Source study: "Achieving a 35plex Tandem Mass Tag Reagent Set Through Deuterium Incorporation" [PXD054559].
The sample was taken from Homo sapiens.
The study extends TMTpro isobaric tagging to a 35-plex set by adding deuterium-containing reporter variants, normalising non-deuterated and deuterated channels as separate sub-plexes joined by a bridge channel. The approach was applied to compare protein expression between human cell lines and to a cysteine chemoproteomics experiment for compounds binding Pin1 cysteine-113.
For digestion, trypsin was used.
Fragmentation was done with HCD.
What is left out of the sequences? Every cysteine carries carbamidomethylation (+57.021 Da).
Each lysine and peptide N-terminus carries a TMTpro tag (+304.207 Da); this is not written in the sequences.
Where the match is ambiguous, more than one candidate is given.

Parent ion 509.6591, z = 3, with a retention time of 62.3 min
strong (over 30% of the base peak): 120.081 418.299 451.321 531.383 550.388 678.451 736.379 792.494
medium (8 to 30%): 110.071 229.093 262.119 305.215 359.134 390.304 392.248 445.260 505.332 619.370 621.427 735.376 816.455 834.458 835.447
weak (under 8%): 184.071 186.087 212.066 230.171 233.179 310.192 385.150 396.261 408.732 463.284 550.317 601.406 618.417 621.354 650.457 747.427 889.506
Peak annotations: {"451.321": "y(1)", "550.388": "y(2)", "621.427": "y(3)", "418.299": "b(1)", "531.383": "b(2)", "678.451": "b(3)", "792.494": "b(4)", "889.506": "b(5)-NH3", "390.304": "a(1)", "650.457": "a(3)", "186.087": "internal NA", "229.093": "internal NN", "262.119": "internal FN", "120.081": "imm F", "305.215": "tag ion"}
Match: ILFNNAVK, probability 99%
Modifications: only the fixed ones; Theoretical neutral mass: 1525.9477 Da; Mass error: +5.1 ppm; Intensity explained: 66%; Bonds covered: 7 of 7; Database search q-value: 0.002; Protein match: Asparagine synthetase [glutamine-hydrolyzing] (ASNS, P08243); Protein positions: 237-244; Protein's organism: Homo sapiens; Neutral mass: 1525.955 Da; Residues the ladder does not order: none